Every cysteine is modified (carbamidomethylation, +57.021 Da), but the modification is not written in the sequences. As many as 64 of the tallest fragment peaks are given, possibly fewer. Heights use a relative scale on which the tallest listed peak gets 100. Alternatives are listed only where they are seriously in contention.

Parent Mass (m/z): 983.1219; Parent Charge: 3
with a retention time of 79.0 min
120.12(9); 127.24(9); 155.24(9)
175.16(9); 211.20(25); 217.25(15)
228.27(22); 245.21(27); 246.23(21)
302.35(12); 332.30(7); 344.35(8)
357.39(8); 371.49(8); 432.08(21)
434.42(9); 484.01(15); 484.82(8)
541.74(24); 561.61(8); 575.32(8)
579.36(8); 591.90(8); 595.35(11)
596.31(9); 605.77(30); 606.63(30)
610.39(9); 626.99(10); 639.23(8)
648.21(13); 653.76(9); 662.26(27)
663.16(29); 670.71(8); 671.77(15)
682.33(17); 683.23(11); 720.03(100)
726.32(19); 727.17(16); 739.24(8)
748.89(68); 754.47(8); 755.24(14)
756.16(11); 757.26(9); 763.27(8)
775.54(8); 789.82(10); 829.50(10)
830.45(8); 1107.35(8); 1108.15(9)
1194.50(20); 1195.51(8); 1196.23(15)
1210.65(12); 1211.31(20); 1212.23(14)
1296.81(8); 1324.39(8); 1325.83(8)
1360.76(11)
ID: ARPPGQEMVDELQGPFSYDFSYWAR selected as M+1 (probable, 85%); else other (outside chance, 15%)
Modified residues: none | Formula: C134H188N34O40S | Monoisotopic mass: 2945.3443 Da | Bonds covered: 13 of 24 | Source protein: BOS complex subunit NOMO1 (Nomo1, Q6GQT9)
Fragment annotation: y1 175.16, y3 432.08, y4 595.35, y5 682.33, y6 829.50, y8 1107.35, y9 1194.50, y11++ 720.03, b8++ 434.42, b9++ 484.01, b11 1210.65, b11++ 605.77, b12++ 662.26, b13++ 726.32, b14++ 755.24, b2-NH3 211.20, a6 579.36, b2 or y2-H2O 228.27, imm. F 120.12, y9 iso1 1195.51

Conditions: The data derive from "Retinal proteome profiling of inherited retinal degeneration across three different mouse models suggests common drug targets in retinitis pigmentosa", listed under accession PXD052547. The sample was obtained from Mus musculus. Sample conditions: material: retina; genotype: RhoP23H/WT heterozygous; health: retinitis pigmentosa model (autosomal dominant). The digesting enzyme was trypsin. Fragmentation: HCD; instrument: Orbitrap Fusion Lumos. MS2 resolution: low (0.5 m/z tolerance).